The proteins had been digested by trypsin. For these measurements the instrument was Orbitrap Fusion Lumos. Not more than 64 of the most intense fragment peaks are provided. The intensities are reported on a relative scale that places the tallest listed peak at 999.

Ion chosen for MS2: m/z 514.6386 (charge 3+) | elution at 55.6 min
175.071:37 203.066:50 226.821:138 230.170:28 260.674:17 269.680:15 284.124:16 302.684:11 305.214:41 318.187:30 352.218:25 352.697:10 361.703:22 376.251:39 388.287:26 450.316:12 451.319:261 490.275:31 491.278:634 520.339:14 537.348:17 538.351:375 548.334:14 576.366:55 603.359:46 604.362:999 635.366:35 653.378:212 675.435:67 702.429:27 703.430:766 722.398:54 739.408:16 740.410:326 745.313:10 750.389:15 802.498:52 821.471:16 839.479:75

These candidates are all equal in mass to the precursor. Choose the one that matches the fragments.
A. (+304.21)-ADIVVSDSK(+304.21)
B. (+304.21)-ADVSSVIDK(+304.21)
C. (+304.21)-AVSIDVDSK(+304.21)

Option: A; peptide: (+304.21)-ADIVVSDSK(+304.21).

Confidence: 99%
Labelled peaks: 175.07 -> int SD-CO | 203.07 -> int SD | 260.67 -> y2-H2O++ | 269.68 -> y2++ | 305.21 -> tag ion | 318.19 -> y3-H2O++ | 361.70 -> y4-H2O++ | 376.25 -> b1 | 451.32 -> y1 | 491.28 -> b2 | 520.34 -> y2-H2O | 538.35 -> y2 | 576.37 -> a3 | 604.36 -> b3 | 635.37 -> y3-H2O | 653.38 -> y3 | 675.44 -> a4 | 703.43 -> b4 | 722.40 -> y4-H2O | 740.41 -> y4 | 802.50 -> b5 | 821.47 -> y5-H2O | 839.48 -> y5